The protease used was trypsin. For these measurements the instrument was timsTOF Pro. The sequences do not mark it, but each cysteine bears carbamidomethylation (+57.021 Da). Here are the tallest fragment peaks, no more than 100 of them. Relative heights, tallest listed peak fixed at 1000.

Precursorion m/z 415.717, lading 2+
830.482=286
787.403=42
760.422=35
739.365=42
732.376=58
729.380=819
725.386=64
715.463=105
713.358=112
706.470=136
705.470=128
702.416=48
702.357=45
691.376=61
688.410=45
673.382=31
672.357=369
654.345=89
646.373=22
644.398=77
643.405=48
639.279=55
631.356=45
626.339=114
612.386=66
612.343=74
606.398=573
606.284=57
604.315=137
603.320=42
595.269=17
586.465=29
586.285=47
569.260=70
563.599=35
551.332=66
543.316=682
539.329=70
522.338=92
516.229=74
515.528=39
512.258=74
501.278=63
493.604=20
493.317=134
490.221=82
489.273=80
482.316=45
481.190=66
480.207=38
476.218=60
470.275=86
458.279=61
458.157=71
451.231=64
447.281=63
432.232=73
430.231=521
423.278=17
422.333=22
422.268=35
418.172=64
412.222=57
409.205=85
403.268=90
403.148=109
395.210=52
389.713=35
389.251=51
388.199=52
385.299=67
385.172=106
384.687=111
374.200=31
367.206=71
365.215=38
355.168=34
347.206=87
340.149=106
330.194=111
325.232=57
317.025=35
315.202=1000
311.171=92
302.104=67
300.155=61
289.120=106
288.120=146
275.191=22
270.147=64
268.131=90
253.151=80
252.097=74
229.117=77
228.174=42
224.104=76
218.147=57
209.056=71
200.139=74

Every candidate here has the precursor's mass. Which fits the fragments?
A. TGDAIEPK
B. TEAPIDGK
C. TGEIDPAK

Option C.

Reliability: very high
What each peak is: 200.139 = y2-H2O, 218.147 = y2, 288.120 = b3, 300.155 = internal GEI, 315.202 = y3, 412.222 = y4-H2O, 430.231 = y4, 516.229 = b5, 543.316 = y5, 595.269 = b6-H2O, 654.345 = y6-H2O, 672.357 = y6, 729.380 = y7